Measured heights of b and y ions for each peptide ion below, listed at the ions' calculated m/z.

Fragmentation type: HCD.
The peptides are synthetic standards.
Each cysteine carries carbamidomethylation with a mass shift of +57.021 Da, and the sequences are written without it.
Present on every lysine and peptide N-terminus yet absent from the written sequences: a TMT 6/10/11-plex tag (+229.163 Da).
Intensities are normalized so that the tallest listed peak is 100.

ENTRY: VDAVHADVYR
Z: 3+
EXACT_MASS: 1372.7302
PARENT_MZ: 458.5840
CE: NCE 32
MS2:
175.119 : 23 y1
329.239 : 4 b1
338.182 : 3 y2
376.219 : 22 b5^2
380.690 : 49 y6^2
411.737 : 4 b6^2
430.225 : 1 y7^2
437.251 : 46 y3
444.266 : 45 b2
465.743 : 2 y8^2
469.251 : 17 b7^2
515.303 : 90 b3
518.785 : 2 b8^2
523.257 : 2 y9^2
552.278 : 34 y4
614.371 : 100 b4
623.315 : 84 y5
760.374 : 23 y6
//

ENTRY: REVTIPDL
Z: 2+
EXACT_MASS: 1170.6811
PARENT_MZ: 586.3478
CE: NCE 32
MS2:
132.102 : 2 y1
247.129 : 5 y2
344.182 : 70 y3
358.219 : 13 b4^2
386.271 : 2 b1
414.761 : 31 b5^2
457.266 : 2 y4
463.287 : 13 b6^2
515.314 : 3 b2
520.801 : 100 b7^2
614.382 : 2 b3
715.430 : 11 b4
828.514 : 33 b5
1040.594 : 2 b7
//

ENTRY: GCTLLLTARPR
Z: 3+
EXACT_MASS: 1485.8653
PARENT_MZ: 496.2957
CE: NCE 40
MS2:
175.119 : 40 y1
250.159 : 3 y4^2
272.172 : 23 y2
287.192 : 9 b1
300.682 : 5 y5^2
357.224 : 9 y6^2
413.767 : 6 y7^2
428.273 : 2 y3
447.222 : 34 b2
470.309 : 3 y8^2
499.310 : 8 y4
520.832 : 2 y9^2
548.270 : 100 b3
600.358 : 25 y5
608.358 : 2 b9^2
656.884 : 5 b10^2
661.354 : 75 b4
713.442 : 22 y6
774.438 : 27 b5
826.526 : 12 y7
887.522 : 4 b6
939.610 : 3 y8
988.570 : 2 b7
1040.657 : 2 y9
//

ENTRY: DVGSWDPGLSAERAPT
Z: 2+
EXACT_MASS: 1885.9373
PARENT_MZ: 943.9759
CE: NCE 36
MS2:
217.118 : 5 y2
345.197 : 18 b1
444.266 : 12 b2
501.287 : 5 b3
588.319 : 7 b4
644.336 : 1 y6
731.368 : 2 y7
774.398 : 4 b5
800.402 : 7 b13^2
835.920 : 2 b14^2
844.452 : 1 y8
884.447 : 1 b15^2
889.425 : 76 b6
901.474 : 1 y9
998.527 : 100 y10
1043.500 : 3 b8
1113.553 : 2 y11
1156.584 : 3 b9
1243.616 : 1 b10
1299.633 : 1 y12
1386.665 : 1 y13
1443.686 : 4 y14
1542.755 : 3 y15
//

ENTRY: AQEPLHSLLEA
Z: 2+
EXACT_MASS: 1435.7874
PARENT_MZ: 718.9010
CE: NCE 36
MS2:
219.098 : 1 y2
301.207 : 3 b1
429.266 : 5 b2
453.256 : 58 b6^2
496.772 : 80 b7^2
553.314 : 15 b8^2
558.308 : 33 b3
609.856 : 8 b9^2
655.361 : 13 b4
669.357 : 2 y6
674.377 : 5 b10^2
768.445 : 100 b5
905.504 : 8 b6
992.536 : 3 b7
//

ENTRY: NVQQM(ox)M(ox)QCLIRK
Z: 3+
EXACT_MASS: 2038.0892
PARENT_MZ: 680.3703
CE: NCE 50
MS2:
323.234 : 3 y3^2
344.213 : 100 b1
376.276 : 52 y1
379.776 : 3 y4^2
443.282 : 59 b2
459.791 : 3 y5^2
523.821 : 5 y6^2
532.377 : 3 y2
571.340 : 56 b3
645.461 : 3 y3
699.399 : 25 b4
758.545 : 3 y4
848.449 : 2 y11^2
918.576 : 3 y5
1046.634 : 3 y6
//

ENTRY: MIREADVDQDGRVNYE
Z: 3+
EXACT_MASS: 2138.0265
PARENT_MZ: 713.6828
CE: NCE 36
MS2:
148.060 : 9 y1
311.124 : 10 y2
315.702 : 6 b3^2
361.211 : 7 b1
380.223 : 5 b4^2
473.255 : 100 b6^2
522.789 : 6 b7^2
580.303 : 80 b8^2
644.332 : 10 b9^2
701.845 : 46 b10^2
730.356 : 5 b11^2
737.358 : 48 y6
852.385 : 8 y7
980.443 : 20 y8
1095.470 : 10 y9
1194.539 : 15 y10
//

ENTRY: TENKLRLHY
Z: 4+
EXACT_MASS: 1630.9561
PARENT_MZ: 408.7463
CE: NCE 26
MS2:
182.081 : 14 y1
319.140 : 1 y2
391.575 : 3 y7^3
400.920 : 14 b6^3
438.615 : 8 b7^3
460.260 : 5 b2
466.284 : 5 b4^2
484.301 : 100 b8^3
522.826 : 2 b5^2
657.419 : 4 b7^2
//

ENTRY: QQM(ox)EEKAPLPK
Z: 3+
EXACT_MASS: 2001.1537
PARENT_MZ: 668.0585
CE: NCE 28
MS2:
358.229 : 27 b1
376.276 : 6 y1
473.328 : 94 y2
486.287 : 9 b2
556.384 : 35 y6^2
586.413 : 5 y3
620.905 : 25 y7^2
624.837 : 32 b6^2
660.355 : 100 b7^2
683.465 : 83 y4
708.881 : 4 b8^2
754.502 : 14 y5
762.365 : 7 b4
765.424 : 23 b9^2
822.973 : 7 y10^2
//

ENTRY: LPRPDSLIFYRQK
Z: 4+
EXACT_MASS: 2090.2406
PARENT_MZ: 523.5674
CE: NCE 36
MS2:
298.708 : 38 b3^2
343.254 : 40 b1
347.234 : 2 b4^2
376.276 : 43 y1
404.748 : 100 b5^2
412.253 : 2 y4^2
448.264 : 8 b6^2
485.787 : 15 y5^2
499.287 : 8 y10^3
504.334 : 35 y2
504.806 : 25 b7^2
529.978 : 15 b11^3
542.329 : 27 y6^2
561.348 : 45 b8^2
572.665 : 2 b12^3
583.672 : 18 y12^3
598.871 : 18 y7^2
634.882 : 35 b9^2
642.387 : 92 y8^2
699.901 : 18 y9^2
716.414 : 8 b10^2
748.427 : 55 y10^2
1121.688 : 2 b8
//

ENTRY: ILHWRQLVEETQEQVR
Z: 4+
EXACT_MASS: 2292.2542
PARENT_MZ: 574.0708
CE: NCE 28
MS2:
175.119 : 20 y1
274.187 : 14 y2
297.202 : 6 b3^2
330.177 : 11 y5^2
355.217 : 5 b6^3
380.701 : 14 y6^2
392.912 : 20 b7^3
402.246 : 32 y3
425.934 : 28 b8^3
456.338 : 7 b2
468.949 : 58 b9^3
511.963 : 54 b10^3
531.289 : 100 y4
545.645 : 31 b11^3
588.332 : 10 b12^3
588.864 : 50 b7^2
638.398 : 74 b8^2
659.347 : 64 y5
702.919 : 81 b9^2
760.395 : 27 y6
767.441 : 92 b10^2
817.964 : 23 b11^2
881.994 : 8 b12^2
889.437 : 8 y7
1018.480 : 6 y8
//